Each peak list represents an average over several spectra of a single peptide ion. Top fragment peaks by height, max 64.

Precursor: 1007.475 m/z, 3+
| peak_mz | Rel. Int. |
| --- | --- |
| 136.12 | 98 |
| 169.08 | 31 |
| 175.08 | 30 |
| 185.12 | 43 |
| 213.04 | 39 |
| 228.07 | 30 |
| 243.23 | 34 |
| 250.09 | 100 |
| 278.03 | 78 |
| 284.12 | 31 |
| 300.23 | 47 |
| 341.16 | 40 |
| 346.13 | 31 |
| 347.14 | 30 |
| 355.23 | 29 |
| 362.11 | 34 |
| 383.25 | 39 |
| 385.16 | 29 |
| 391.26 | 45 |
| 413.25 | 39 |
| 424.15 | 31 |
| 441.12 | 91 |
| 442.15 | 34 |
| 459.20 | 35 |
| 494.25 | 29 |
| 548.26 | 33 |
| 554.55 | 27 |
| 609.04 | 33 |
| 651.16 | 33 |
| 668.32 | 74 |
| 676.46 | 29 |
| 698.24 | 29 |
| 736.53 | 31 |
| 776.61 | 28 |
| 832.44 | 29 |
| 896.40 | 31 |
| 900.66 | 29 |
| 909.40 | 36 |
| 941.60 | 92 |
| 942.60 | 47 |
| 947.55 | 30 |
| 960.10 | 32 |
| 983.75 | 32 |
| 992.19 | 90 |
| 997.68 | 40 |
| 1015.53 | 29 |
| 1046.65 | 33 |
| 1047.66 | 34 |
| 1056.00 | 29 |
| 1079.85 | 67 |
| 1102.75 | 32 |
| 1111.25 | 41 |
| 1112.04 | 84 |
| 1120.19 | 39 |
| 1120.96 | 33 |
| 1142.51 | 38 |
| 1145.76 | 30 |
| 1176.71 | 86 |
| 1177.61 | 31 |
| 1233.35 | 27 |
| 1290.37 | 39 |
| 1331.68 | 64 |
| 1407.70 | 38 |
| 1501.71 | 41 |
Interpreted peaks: y1 at 175.08 | y5 at 609.04 | y8 at 896.40 | y12 2+ at 736.53 | y16 2+ at 941.60 | y17 2+ at 992.19 | y18 2+ at 1056.00 | y21 2+ at 1233.35 | b2 at 278.03 | b3 at 441.12 | b5 at 668.32 | b11 2+ at 676.46 | a2 at 250.09 | a3 at 413.25 | imm Y at 136.12 | b3 M+1 at 442.15
Top hit: NYYNLLQ[Deamidated]QTPDVVHQFYSEASTM[Oxidation]VR - 60%; or NYYNLLQQ[Deamidated]TPDVVHQFYSEASTM[Oxidation]VR - 25%; or NYYNLLQQTPDVVHQ[Deamidated]FYSEASTM[Oxidation]VR - 10%

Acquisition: Taxon: Zea mays. Dissociation method: HCD. The fragment scans are low resolution (about ±0.5 m/z).